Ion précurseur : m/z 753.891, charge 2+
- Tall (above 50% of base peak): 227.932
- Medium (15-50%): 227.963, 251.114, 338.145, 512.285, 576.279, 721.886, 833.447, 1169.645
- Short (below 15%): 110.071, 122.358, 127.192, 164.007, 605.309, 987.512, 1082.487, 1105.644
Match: (+42.01)-AHSPVAVQVPGM(+15.99)QK
Est. probability: 0.90
Modifications: acetylation on the N-terminus and oxidation on M12; Matched intensity: 48%; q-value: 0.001; Protein: Serine/threonine-protein kinase 26 (MST4, A0A0P6JCW5); Protein positions: 2-15; Organism: Heterocephalus glaber; Measured neutral mass: 1505.767 Da
Fragment ions: {"110.07": "immonium H", "251.11": "b2", "338.15": "b3", "512.29": "y5-CH4SO", "576.28": "y5", "605.31": "b6", "1105.64": "y11-CH4SO", "1169.65": "y11"}

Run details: The study covers Mus musculus and Heterocephalus glaber. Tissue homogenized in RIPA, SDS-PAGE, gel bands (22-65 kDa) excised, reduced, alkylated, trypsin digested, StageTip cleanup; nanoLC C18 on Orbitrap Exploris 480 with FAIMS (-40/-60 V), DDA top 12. The sample: extract: in-gel tryptic digest. The enzyme used for digestion was trypsin. Instrument: Orbitrap Exploris 480; fragmentation: HCD.